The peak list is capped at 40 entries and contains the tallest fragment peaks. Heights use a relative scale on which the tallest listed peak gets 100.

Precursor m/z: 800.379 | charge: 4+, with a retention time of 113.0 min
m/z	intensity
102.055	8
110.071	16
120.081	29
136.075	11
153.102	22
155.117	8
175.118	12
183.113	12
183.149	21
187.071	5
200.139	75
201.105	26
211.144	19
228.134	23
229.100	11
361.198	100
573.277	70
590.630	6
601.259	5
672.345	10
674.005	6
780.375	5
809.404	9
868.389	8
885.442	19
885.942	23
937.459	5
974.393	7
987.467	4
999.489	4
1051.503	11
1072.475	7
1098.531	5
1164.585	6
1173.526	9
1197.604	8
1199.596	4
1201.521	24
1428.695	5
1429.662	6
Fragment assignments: none made
Candidates: none found
Observed mass: 3197.487 Da

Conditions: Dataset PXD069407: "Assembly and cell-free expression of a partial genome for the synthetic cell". Sample conditions: material: cell-free expression reaction (PURE system); time: 16 h at 37 °C; extract: tryptic digest. Enzyme: trypsin. Acquisition was done on Q Exactive.